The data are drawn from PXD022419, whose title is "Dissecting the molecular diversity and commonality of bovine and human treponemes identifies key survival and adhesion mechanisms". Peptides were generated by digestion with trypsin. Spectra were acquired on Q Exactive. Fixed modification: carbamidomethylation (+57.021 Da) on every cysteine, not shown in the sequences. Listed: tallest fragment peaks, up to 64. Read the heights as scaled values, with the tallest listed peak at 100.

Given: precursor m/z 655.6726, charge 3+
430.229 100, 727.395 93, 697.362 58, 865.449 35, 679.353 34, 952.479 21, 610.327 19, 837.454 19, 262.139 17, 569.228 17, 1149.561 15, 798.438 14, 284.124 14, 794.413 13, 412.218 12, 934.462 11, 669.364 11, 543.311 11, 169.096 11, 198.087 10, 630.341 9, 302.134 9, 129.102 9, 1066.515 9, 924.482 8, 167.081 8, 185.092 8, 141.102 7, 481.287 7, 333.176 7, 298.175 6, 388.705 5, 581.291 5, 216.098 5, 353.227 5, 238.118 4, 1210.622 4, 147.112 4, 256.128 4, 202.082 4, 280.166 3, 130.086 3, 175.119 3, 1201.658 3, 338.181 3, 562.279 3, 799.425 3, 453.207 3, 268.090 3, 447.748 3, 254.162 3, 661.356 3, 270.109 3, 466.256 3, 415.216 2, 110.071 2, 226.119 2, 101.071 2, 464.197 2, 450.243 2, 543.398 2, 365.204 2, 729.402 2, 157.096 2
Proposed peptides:
1. RPVQESPASNTAPSLPADK - 0.99
Formula: C83H137N25O30; Monoisotopic mass: 1963.9963 Da; Explained intensity: 89%; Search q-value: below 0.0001; Source protein: LysM domain-containing protein (HMPREF9195_00644, A0AA87TFU2); Residues: 220-238; Order not fixed by the main ion series: R1-P2
Matched peaks:
430.229 100 = y4, 727.395 93 = y7, 697.362 58 = b6, 865.449 35 = b8, 679.353 34 = b6-H2O, 952.479 21 = b9, 610.327 19 = b5, 837.454 19 = a8, 262.139 17 = y2, 569.228 17 = unknown, 1149.561 15 = b11-H2O, 798.438 14 = y8, 284.124 14 = internal-PAD, 794.413 13 = b7, 412.218 12 = y4-H2O, 934.462 11 = b9-H2O, 669.364 11 = a6, 543.311 11 = y5, 169.096 11 = internal-PA, 198.087 10 = internal-NT-H2O, 630.341 9 = y6, 302.134 9 = unknown, 129.102 9 = y1-H2O, 1066.515 9 = b10, 924.482 8 = a9, 167.081 8 = internal-SP-H2O, 185.092 8 = internal-SP, 141.102 7 = internal-PA-CO, 481.287 7 = b4, 333.176 7 = y3, 298.175 6 = internal-PSL, 388.705 5 = b7-H2O++, 581.291 5 = internal-PSLPAD, 216.098 5 = internal-NT, 353.227 5 = b3, 238.118 4 = internal-SPA-H2O, 1210.622 4 = unknown, 147.112 4 = y1, 256.128 4 = internal-SPA, 202.082 4 = internal-SN, 280.166 3 = internal-PSL-H2O, 130.086 3 = y1-NH3, 175.119 3 = unknown, 1201.658 3 = unknown, 338.181 3 = unknown, 562.279 3 = unknown, 799.425 3 = unknown, 453.207 3 = unknown, 268.090 3 = unknown, 447.748 3 = unknown, 254.162 3 = b2, 661.356 3 = unknown, 270.109 3 = unknown, 466.256 3 = unknown, 415.216 2 = unknown, 110.071 2 = unknown, 226.119 2 = unknown, 101.071 2 = immonium Q, 464.197 2 = unknown, 450.243 2 = y9++, 543.398 2 = unknown, 365.204 2 = unknown, 729.402 2 = unknown, 157.096 2 = internal-SP-CO